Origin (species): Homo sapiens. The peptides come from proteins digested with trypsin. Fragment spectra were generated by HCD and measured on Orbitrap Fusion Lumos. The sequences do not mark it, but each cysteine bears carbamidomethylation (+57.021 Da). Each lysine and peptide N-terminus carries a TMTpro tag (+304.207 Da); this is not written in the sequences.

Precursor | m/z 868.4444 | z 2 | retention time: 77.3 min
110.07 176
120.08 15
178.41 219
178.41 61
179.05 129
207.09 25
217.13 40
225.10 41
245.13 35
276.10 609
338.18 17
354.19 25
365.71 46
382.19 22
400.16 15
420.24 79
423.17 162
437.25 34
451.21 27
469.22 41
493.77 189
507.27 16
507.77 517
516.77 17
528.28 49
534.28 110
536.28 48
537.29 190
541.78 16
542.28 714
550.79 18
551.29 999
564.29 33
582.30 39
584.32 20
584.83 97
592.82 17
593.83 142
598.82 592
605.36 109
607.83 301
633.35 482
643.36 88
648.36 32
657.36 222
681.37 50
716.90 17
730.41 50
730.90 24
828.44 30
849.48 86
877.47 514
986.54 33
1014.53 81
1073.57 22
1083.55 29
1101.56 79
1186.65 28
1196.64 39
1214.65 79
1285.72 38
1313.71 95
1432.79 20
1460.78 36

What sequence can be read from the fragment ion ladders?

Neutral mass 1734.874 Da (precursor m/z 868.4444, 2+).

y ions: C-terminus first, starting mass water plus a proton (19.018):
y1 179.05: +160.03 = C(+57.02)
y2 276.10: +97.05 = P
y3 423.17: +147.07 = F
The last y ion falls 1312.71 short of MH+, which corresponds to a gap of unknown composition

For the b series, read from the N-terminus and start from a proton (1.007):
b1 420.24: +419.23 = D with the terminal +304.21
b2 534.28: +114.04 = N
b3 633.35: +99.07 = V
b4 730.41: +97.06 = P
b5 877.47: +147.06 = F
b6 1014.53: +137.06 = H
b7 1101.56: +87.03 = S
b8 1214.65: +113.09 = L/I
b9 1313.71: +99.06 = V
b10 1460.78: +147.07 = F
The last b ion falls 257.09 short of MH+ minus water, which corresponds to possibly C(+57.02) + P, or E + Q (order not shown)

The match is DNVPFHSLVFPC (calculated mass 1734.872 Da). Telling L from I takes more than these masses.

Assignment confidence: 0.99
Peak labels: y1+ 179.05 | y2+ 276.10 | y3+ 423.17 | b1+ 420.24 | b2+ 534.28 | b3+ 633.35 | b4+ 730.41 | b5+ 877.47 | b6+ 1014.53 | b6++ 507.77 | b7+ 1101.56 | b7++ 551.29 | b8+ 1214.65 | b8++ 607.83 | b9+ 1313.71 | b9++ 657.36 | b10+ 1460.78 | b10++ 730.90 | b7-H2O+ 1083.55 | b7-H2O++ 542.28 | b8-H2O+ 1196.64 | b8-H2O++ 598.82 | b9-H2O++ 648.36 | a3+ 605.36 | a5+ 849.48 | a6+ 986.54 | a7+ 1073.57 | a8+ 1186.65 | a9+ 1285.72 | a10+ 1432.79 | internal-HS-H2O 207.09 | internal-PF-CO 217.13 | internal-HS 225.10 | internal-PF 245.13 | internal-HSL 338.18 | internal-PFH 382.19 | internal-HSLV 437.25 | internal-PFHS 469.22 | internal-PFHSL 582.30 | internal-PFHSLV 681.37 | imm H 110.07 | imm F 120.08